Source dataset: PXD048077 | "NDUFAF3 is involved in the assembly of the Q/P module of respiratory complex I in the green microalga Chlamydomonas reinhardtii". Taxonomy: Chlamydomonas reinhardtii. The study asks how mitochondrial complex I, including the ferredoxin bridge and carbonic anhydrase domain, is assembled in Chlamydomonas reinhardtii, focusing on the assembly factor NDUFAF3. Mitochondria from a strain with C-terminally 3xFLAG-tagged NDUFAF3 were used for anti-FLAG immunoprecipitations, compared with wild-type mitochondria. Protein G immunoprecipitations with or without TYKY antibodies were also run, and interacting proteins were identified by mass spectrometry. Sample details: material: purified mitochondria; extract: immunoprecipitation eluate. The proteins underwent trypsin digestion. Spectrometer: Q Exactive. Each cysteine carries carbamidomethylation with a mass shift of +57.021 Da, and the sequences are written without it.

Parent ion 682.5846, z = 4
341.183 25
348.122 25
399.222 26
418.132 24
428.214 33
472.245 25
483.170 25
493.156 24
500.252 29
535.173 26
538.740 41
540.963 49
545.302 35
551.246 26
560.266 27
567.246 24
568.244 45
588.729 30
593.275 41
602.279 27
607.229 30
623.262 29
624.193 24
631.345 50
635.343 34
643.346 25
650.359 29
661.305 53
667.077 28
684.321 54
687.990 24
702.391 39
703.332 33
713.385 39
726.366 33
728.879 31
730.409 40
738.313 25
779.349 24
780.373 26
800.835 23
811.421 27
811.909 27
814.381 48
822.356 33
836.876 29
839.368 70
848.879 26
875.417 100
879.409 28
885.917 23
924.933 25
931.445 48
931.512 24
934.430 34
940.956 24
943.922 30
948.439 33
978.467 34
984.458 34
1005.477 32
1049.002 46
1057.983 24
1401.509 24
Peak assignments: 730.409 y6 | 1005.477 y17++ | 1049.002 y18++ +S | 631.345 b5 | 978.467 b8 +SME | 848.879 b14++ | 713.385 y6-NH3 | 931.445 y16-NH3++ | 341.183 b3-CH4SO | 500.252 b4-H2O
Best hit: M(ox)KELLSMEEMNTKDTSLDQLLNK - low